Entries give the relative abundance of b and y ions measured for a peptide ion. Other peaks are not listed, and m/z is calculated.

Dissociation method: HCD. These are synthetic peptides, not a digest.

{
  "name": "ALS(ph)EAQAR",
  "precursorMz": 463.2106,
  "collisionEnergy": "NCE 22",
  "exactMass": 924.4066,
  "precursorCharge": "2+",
  "Mz": [175.119, 185.128, 246.156, 352.127, 371.150, 374.215, 427.692, 445.252, 481.169, 552.207, 574.294, 680.265, 741.293, 751.302],
  "h": [6, 43, 11, 10, 2, 18, 21, 32, 2, 2, 21, 1, 100, 1],
  "annotation": ["y(1)", "b(2)", "y(2)", "b(3)", "y(6)^2", "y(3)", "y(7)^2", "y(4)", "b(4)", "b(5)", "y(5)", "b(6)", "y(6)", "b(7)"]
}

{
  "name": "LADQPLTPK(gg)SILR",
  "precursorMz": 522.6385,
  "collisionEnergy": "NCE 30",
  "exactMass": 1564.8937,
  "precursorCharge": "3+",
  "Mz": [175.119, 185.128, 288.203, 300.155, 365.732, 401.287, 414.259, 428.214, 464.782, 488.319, 521.324, 525.267, 569.851, 638.351, 691.394, 726.912, 730.457, 739.398, 827.510, 928.557, 1041.641, 1138.694],
  "h": [8, 23, 5, 7, 1, 4, 100, 13, 23, 18, 1, 9, 62, 6, 3, 7, 7, 4, 71, 27, 4, 22],
  "annotation": ["y(1)", "b(2)", "y(2)", "b(3)", "y(5)^2", "y(3)", "y(6)^2", "b(4)", "y(7)^2", "y(4)", "y(8)^2", "b(5)", "y(9)^2", "b(6)", "y(11)^2", "y(12)^2", "y(5)", "b(7)", "y(6)", "y(7)", "y(8)", "y(9)"]
}

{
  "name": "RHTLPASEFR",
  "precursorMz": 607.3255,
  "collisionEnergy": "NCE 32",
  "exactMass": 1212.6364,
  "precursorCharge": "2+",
  "Mz": [175.119, 322.187, 395.215, 446.735, 508.299, 520.270, 529.275, 676.389, 706.352, 763.421, 819.436, 892.464, 920.484, 1039.532, 1057.542],
  "h": [34, 100, 4, 4, 16, 10, 9, 5, 17, 5, 9, 65, 23, 12, 49],
  "annotation": ["y(1)", "y(2)", "b(3)", "b(8)^2", "b(4)", "b(9)^2", "y(9)^2", "b(6)", "y(6)", "b(7)", "y(7)", "b(8)", "y(8)", "b(9)", "y(9)"]
}

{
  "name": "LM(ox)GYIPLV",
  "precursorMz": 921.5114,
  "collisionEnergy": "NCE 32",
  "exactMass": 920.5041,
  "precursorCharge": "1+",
  "Mz": [231.170, 261.127, 318.148, 328.223, 441.307, 481.212, 594.296, 691.348, 804.432],
  "h": [6, 41, 39, 53, 12, 100, 18, 5, 2],
  "annotation": ["y(2)", "b(2)", "b(3)", "y(3)", "y(4)", "b(4)", "b(5)", "b(6)", "b(7)"]
}

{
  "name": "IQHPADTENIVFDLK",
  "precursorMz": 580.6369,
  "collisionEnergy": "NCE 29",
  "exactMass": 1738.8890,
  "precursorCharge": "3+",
  "Mz": [147.113, 242.150, 260.197, 311.184, 331.666, 367.726, 375.224, 379.209, 382.190, 446.712, 476.262, 503.733, 522.292, 547.299, 560.275, 621.361, 662.326, 681.351, 734.445, 749.880, 763.373, 797.399, 848.488, 892.416, 977.530, 1006.459, 1119.543],
  "h": [9, 5, 36, 3, 4, 2, 12, 22, 6, 9, 1, 22, 62, 5, 7, 100, 14, 3, 19, 1, 14, 2, 27, 18, 2, 42, 5],
  "annotation": ["y(1)", "b(2)", "y(2)", "y(5)^2", "b(6)^2", "y(6)^2", "y(3)", "b(3)", "b(7)^2", "b(8)^2", "b(4)", "b(9)^2", "y(4)", "b(5)", "b(10)^2", "y(5)", "b(6)", "y(12)^2", "y(6)", "y(13)^2", "b(7)", "b(14)^2", "y(7)", "b(8)", "y(8)", "b(9)", "b(10)"]
}

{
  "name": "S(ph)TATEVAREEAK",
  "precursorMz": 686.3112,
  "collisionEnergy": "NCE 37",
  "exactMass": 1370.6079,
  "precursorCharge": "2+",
  "Mz": [147.113, 218.150, 269.053, 340.090, 347.193, 401.725, 466.246, 476.235, 516.770, 552.288, 602.812, 632.336, 703.373, 802.442, 931.484, 1032.532, 1103.569, 1154.473, 1204.617],
  "h": [24, 33, 9, 4, 3, 2, 4, 3, 20, 16, 8, 10, 41, 47, 53, 100, 20, 2, 3],
  "annotation": ["y(1)", "y(2)", "b(2)", "b(3)", "y(3)", "y(7)^2", "y(8)^2", "y(4)", "y(9)^2", "y(10)^2", "y(11)^2", "y(5)", "y(6)", "y(7)", "y(8)", "y(9)", "y(10)", "b(10)", "y(11)"]
}

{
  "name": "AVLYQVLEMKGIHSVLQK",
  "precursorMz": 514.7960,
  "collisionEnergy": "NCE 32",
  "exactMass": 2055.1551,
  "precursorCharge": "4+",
  "Mz": [147.113, 171.113, 275.171, 284.197, 356.211, 380.890, 388.255, 441.264, 461.599, 487.324, 494.622, 505.311, 537.308, 570.832, 574.356, 591.662, 635.353, 674.387, 691.895, 711.415, 741.429, 805.458, 824.499, 881.520, 886.990, 1009.615, 1140.656],
  "h": [31, 80, 14, 16, 8, 2, 20, 10, 4, 4, 3, 11, 4, 28, 22, 20, 35, 4, 100, 26, 93, 48, 3, 41, 26, 8, 8],
  "annotation": ["y(1)", "b(2)", "y(2)", "b(3)", "y(6)^2", "y(10)^3", "y(3)", "y(8)^2", "y(12)^3", "y(4)", "y(13)^3", "y(9)^2", "y(14)^3", "y(10)^2", "y(5)", "y(15)^3", "y(11)^2", "b(6)", "y(12)^2", "y(6)", "y(13)^2", "y(14)^2", "y(7)", "y(8)", "y(15)^2", "y(9)", "y(10)"]
}

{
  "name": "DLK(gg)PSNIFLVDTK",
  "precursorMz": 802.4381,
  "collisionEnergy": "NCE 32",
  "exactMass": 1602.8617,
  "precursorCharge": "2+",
  "Mz": [147.113, 229.118, 248.160, 363.187, 462.256, 471.256, 567.314, 575.340, 655.341, 688.383, 722.408, 835.492, 882.468, 949.535, 1036.567, 1133.620, 1375.758],
  "h": [3, 2, 13, 10, 9, 85, 2, 10, 4, 15, 12, 3, 1, 3, 6, 100, 2],
  "annotation": ["y(1)", "b(2)", "y(2)", "y(3)", "y(4)", "b(3)", "y(10)^2", "y(5)", "b(5)", "y(11)^2", "y(6)", "y(7)", "b(7)", "y(8)", "y(9)", "y(10)", "y(11)"]
}

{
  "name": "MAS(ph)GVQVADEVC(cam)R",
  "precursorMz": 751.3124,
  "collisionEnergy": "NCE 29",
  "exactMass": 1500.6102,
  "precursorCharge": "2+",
  "Mz": [175.119, 203.085, 335.150, 370.083, 375.166, 427.105, 434.218, 488.729, 526.173, 563.261, 654.232, 678.288, 749.325, 753.300, 848.393, 976.452, 1075.520, 1132.542, 1299.540],
  "h": [5, 7, 11, 6, 2, 3, 12, 3, 5, 21, 4, 26, 96, 3, 60, 100, 10, 12, 2],
  "annotation": ["y(1)", "b(2)", "y(2)", "b(3)", "y(6)^2", "b(4)", "y(3)", "y(8)^2", "b(5)", "y(4)", "b(6)", "y(5)", "y(6)", "b(7)", "y(7)", "y(8)", "y(9)", "y(10)", "y(11)"]
}

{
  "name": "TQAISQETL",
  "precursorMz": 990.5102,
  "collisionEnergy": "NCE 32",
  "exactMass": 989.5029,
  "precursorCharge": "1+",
  "Mz": [132.102, 230.114, 233.150, 301.151, 362.192, 414.235, 490.251, 501.267, 577.283, 629.325, 690.367, 758.368, 859.416],
  "h": [2, 46, 3, 100, 5, 16, 4, 6, 4, 3, 1, 5, 1],
  "annotation": ["y(1)", "b(2)", "y(2)", "b(3)", "y(3)", "b(4)", "y(4)", "b(5)", "y(5)", "b(6)", "y(6)", "b(7)", "b(8)"]
}

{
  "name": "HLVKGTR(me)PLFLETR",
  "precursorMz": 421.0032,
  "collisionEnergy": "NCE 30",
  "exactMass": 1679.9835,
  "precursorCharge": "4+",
  "Mz": [175.119, 251.150, 259.650, 276.167, 301.856, 339.550, 350.219, 388.573, 403.753, 405.209, 508.822, 518.293, 573.835, 582.356, 602.346, 638.898, 665.362, 666.393, 772.470, 778.446, 875.499],
  "h": [13, 100, 2, 57, 2, 10, 24, 2, 2, 68, 40, 46, 12, 40, 69, 4, 7, 11, 2, 1, 4],
  "annotation": ["y(1)", "b(2)", "y(4)^2", "y(2)", "b(8)^3", "b(9)^3", "b(3)", "b(10)^3", "b(7)^2", "y(3)", "b(9)^2", "y(4)", "y(9)^2", "b(10)^2", "y(10)^2", "b(11)^2", "y(5)", "y(11)^2", "y(13)^2", "y(6)", "y(7)"]
}

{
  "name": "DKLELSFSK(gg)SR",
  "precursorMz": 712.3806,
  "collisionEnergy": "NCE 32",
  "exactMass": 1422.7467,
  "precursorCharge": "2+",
  "Mz": [175.119, 244.129, 357.213, 486.256, 504.289, 591.321, 599.340, 738.389, 825.421, 938.505, 1067.548, 1180.632],
  "h": [51, 30, 20, 13, 28, 23, 17, 29, 100, 92, 84, 63],
  "annotation": ["y(1)", "b(2)", "b(3)", "b(4)", "y(3)", "y(4)", "b(5)", "y(5)", "y(6)", "y(7)", "y(8)", "y(9)"]
}

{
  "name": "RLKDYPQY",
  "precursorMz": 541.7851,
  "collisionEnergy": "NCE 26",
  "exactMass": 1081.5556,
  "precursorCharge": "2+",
  "Mz": [182.081, 270.192, 310.140, 338.692, 387.219, 398.287, 407.193, 451.248, 513.314, 570.256, 676.378, 773.430, 901.489],
  "h": [21, 3, 7, 3, 28, 7, 49, 100, 57, 27, 54, 6, 8],
  "annotation": ["y(1)", "b(2)", "y(2)", "b(5)^2", "b(6)^2", "b(3)", "y(3)", "b(7)^2", "b(4)", "y(4)", "b(5)", "b(6)", "b(7)"]
}